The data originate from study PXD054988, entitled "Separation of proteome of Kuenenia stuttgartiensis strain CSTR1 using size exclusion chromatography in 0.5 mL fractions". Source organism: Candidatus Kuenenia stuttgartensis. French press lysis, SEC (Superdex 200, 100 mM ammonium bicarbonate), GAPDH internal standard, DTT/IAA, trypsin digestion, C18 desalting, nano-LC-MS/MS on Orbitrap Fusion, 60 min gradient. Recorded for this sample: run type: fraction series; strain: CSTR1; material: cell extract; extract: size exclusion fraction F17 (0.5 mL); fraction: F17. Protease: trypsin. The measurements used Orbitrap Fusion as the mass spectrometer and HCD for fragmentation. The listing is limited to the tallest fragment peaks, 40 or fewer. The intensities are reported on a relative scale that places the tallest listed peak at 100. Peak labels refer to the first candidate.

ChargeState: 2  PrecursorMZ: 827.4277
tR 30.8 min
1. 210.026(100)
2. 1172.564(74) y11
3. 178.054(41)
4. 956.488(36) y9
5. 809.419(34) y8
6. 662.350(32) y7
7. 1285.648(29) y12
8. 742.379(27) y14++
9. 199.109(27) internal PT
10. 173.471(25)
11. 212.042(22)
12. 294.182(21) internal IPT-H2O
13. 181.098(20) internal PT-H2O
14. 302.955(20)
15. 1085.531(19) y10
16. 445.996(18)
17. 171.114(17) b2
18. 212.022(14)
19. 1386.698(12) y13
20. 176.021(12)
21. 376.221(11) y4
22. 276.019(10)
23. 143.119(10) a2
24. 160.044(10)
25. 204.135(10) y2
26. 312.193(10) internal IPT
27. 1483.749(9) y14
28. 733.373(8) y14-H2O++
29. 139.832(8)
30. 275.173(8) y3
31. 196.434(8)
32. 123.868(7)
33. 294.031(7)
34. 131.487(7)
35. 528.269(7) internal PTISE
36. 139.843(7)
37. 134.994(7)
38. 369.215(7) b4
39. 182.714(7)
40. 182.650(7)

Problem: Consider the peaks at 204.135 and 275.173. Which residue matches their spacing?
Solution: The residue mass of alanine (A) is 71.037, which matches the gap of 71.038.

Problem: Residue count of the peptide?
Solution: The peptide is 16 residues long.

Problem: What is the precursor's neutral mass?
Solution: Computed: 1652.841 Da. Method: (m/z − 1.00728) × 2.

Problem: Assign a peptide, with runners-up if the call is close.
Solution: {"GIPTISEFFGTQTAGK": "confident, 99%"}

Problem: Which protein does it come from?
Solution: Putative C-methyltransferase NovU (KsCSTR_34760, Q1Q6Y1, Kuenenia stuttgartiensis), residues 141 to 156.

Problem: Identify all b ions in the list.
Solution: b2 and b4.

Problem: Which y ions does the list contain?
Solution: y2, y3, y4, y7, y8, y9, y10, y11, y12, y13 and y14.

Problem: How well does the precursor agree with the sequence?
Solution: Against the calculated m/z of 827.4278, the error is -0.1 ppm.